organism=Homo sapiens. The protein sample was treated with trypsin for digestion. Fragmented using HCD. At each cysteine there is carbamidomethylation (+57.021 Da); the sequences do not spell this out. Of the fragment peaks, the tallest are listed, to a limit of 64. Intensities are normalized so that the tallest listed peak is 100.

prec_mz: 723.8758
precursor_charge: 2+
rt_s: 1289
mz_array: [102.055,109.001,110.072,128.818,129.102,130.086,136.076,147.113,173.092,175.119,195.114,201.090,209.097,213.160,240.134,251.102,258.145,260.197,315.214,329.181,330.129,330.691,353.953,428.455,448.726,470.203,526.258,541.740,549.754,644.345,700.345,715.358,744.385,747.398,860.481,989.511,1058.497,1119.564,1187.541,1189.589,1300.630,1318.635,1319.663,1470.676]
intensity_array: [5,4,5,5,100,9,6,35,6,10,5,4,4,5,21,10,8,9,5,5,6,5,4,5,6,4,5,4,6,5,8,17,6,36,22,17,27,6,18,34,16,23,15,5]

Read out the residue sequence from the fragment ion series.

For the precursor at m/z 723.8758 in charge state 2+, the neutral mass is 1445.737 Da.

The y ions, taken from the C-terminus, build up from water plus a proton (19.018):
y1 147.113: +128.095 = K
y2 260.197: +113.084 = L/I
y? 747.398: +487.201 = an unassigned stretch
y? 860.481: +113.083 = L/I
y? 989.511: +129.030 = E
y? 1189.589: +200.078 = a gap that fits A + E (order open)
y? 1318.635: +129.046 = E
Remainder from the last y ion to MH+: 128.11 = K

b series read N-terminus first; origin at a proton (1.007):
b2 258.145: +257.138 = a gap that fits E + K, or R + T (order open)
b3 329.181: +71.036 = A
b? 700.345: +371.164 = an unassigned stretch
b? 1187.541: +487.196 = an unassigned stretch
b? 1300.630: +113.089 = L/I
Spacing between the final b ion and MH+ minus water: 128.10 = K

From b 329.181, y 989.511 and the neutral mass: 129.06 = tentatively E

The steps fix KEA[129.06 Da]EL[487.196 Da]LK, where a mass stands for residues that they leave open. L = Leu or Ile.

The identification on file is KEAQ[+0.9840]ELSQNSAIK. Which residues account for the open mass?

- Q[+0.9840]: calculated 129.043, observed 129.06
- SQNSA: calculated 487.203, observed 487.196
Calculated mass 1445.736 Da; observed 1445.737 Da.

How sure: near certain
Fragment matches: {"129.102": "y1-H2O", "747.398": "y7", "147.113": "y1", "1189.589": "y11", "1318.635": "y12", "860.481": "y8", "240.134": "b2-H2O", "1187.541": "b11", "989.511": "y9", "715.358": "precursor-NH3 2+", "1300.630": "b12", "260.197": "y2", "130.086": "y1-NH3", "700.345": "b6", "258.145": "b2", "330.129": "internal EAQ[+0.9840]", "549.754": "b10-H2O 2+", "330.691": "y6 2+", "329.181": "b3", "102.055": "Imm-E"}